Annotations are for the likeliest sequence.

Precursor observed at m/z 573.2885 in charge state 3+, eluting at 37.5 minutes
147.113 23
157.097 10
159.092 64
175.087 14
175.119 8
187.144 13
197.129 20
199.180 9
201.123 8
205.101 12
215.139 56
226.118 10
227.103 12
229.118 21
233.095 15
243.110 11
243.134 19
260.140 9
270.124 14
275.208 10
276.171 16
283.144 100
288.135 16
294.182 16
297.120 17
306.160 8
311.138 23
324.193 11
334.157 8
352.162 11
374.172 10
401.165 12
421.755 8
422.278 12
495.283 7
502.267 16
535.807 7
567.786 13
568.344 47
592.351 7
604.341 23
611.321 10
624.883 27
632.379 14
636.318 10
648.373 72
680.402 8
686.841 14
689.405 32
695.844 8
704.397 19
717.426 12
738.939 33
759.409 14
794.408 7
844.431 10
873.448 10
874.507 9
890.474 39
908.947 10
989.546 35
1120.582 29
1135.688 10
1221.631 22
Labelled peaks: 147.113 y1 +K, 275.208 y2 +K, 422.278 y3 +F, 648.373 y5 +PE, 890.474 y7 +NQ, 989.546 y8 +V, 1120.582 y9 +M, 1221.631 y10 +T, 611.321 y10++, 311.138 b2 +YF, 759.409 y6-NH3, 873.448 y7-NH3, 695.844 y11-NH3++, 283.144 a2, 374.172 int. PEF, 502.267 int. PEFK, 159.092 imm(W)
Candidate: YFWTMVNQPEFKK
Posterior probability: 99%
Close rivals: none
Elemental formula: C83H116N18O20S
Bonds covered: 9 of 12
Precursor neutral mass: 1716.844 Da
Residues whose order the peaks leave open: Y1-F2, N7-Q8, P9-E10

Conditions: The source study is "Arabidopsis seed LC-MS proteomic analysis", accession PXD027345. This one is from Arabidopsis thaliana. Recorded for this sample: strain: Columbia-0; material: germinating seeds; genotype: wild type; extract: total protein, chloroform/methanol precipitation, tryptic digest. The sample was digested using trypsin. Peptides were fragmented with HCD and the spectra were recorded on Q Exactive HF.